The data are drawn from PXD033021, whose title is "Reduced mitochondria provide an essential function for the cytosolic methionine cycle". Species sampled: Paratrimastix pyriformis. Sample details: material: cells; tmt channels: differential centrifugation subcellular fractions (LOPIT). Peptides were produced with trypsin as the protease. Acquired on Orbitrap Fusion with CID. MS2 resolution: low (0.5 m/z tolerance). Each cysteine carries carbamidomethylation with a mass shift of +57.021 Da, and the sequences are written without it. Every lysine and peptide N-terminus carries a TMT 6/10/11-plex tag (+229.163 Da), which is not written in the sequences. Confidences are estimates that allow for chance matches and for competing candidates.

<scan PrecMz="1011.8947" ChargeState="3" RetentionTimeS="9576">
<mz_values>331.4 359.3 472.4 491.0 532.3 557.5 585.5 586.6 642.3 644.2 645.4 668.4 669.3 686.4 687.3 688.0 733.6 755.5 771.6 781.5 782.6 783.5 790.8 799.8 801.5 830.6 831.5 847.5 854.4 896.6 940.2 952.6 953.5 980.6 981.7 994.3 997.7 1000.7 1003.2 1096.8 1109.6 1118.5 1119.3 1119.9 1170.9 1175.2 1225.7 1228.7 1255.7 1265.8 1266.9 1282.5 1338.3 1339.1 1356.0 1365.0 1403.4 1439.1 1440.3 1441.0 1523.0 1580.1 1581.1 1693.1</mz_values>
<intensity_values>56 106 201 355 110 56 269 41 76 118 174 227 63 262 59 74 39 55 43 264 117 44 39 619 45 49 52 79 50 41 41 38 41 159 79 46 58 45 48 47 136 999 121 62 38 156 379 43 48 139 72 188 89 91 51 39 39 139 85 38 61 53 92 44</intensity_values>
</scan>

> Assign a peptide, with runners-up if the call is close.
* ELITIPDGSSVLGGTVGLDWFDRK	0.99

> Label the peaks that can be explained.
| m/z | ion |
|---|---|
| 331.4 | a1 |
| 359.3 | b1 |
| 472.4 | b2 |
| 491.0 | y5^2 |
| 532.3 | y2 |
| 557.5 | a3 |
| 585.5 | b3 |
| 586.6 | b3 isotope |
| 668.4 | b4-H2O |
| 669.3 | b4-H2O isotope |
| 686.4 | b4 |
| 687.3 | b4 isotope |
| 733.6 | y10^2 |
| 771.6 | a5 |
| 781.5 | b5-H2O or y12-H2O^2 |
| 790.8 | y12^2 |
| 799.8 | b5 |
| 940.2 | y15^2 |
| 980.6 | y5 |
| 981.7 | y5 isotope |
| 1003.2 | y17-H2O^2 |
| 1109.6 | y19-H2O^2 or y19-NH3^2 |
| 1118.5 | y19^2 |
| 1265.8 | y8 |
| 1266.9 | y8 isotope |
| 1338.3 | y23^2 |
| 1365.0 | y9 |
| 1523.0 | y11 |
| 1580.1 | y12 |
| 1693.1 | y13 |

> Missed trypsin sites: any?
1: after R23.

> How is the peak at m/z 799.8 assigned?
m/z 799.8 = b5; the first 5 residues (ELITI), charge 1+.